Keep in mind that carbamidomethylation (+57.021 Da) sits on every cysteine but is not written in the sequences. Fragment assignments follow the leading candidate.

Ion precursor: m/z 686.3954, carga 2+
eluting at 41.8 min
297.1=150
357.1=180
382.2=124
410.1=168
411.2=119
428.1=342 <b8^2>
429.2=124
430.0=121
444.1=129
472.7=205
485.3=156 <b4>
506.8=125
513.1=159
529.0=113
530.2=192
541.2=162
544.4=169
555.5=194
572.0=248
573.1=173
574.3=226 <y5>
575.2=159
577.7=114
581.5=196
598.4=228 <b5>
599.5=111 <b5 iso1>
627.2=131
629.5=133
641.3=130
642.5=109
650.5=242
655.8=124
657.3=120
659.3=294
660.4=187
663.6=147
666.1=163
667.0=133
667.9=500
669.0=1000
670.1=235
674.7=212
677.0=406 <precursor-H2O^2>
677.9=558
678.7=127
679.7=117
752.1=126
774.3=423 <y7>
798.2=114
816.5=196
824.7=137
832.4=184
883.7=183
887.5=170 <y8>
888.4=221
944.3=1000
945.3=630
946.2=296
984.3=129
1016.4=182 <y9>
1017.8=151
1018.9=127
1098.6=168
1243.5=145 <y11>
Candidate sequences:
  KNIELSIGELQK: firm, 98%
Mods: none | Calculated mass: 1370.7769 Da | Share of listed intensity explained: 17% | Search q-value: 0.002 | Order not fixed by the main ion series: N2-I3, S6-I7, E9-K12

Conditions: Protease used: trypsin. MS/MS fragmentation: CID. Expect fragment mass errors of up to 0.5 m/z.